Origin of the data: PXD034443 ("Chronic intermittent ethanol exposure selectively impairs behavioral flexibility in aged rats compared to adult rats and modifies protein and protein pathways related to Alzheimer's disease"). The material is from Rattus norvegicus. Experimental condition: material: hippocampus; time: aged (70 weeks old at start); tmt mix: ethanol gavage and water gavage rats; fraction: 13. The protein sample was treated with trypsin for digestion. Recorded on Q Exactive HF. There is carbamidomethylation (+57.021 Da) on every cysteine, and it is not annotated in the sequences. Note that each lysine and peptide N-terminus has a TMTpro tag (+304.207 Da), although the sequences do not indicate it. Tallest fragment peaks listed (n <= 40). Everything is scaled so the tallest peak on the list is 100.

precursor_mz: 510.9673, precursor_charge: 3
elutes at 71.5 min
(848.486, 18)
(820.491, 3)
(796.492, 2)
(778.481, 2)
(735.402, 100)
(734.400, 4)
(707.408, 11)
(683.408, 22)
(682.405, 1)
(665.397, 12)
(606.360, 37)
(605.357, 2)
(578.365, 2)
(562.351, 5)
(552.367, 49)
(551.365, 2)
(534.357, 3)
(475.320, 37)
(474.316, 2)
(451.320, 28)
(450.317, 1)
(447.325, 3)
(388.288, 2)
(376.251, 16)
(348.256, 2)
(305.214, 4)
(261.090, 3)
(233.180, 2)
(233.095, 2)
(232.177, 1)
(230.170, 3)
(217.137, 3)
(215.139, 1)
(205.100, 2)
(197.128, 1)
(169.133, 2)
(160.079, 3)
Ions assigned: 451.320 = y1; 552.367 = y2; 683.408 = y3; 796.492 = y4; 376.251 = b1; 475.320 = b2; 606.360 = b3; 735.402 = b4; 848.486 = b5; 534.357 = y2-H2O; 665.397 = y3-H2O; 778.481 = y4-H2O; 348.256 = a1; 447.325 = a2; 578.365 = a3; 707.408 = a4; 820.491 = a5; 205.100 = internal MT-CO; 233.095 = internal MT; 261.090 = internal ME; 305.214 = whole tag
Matches:
  AVMEIMTK - 99%
Modified residues: only the fixed ones
Calculated mass: 1529.8807 Da
Mass error: -0.4 ppm
Intensity explained: 91%
Backbone bonds with an ion: 7 of 7
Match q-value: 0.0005
Source protein: Endophilin-A1 (Sh3gl2, O35179)
Taxon: Rattus norvegicus
Measured neutral mass: 1529.880 Da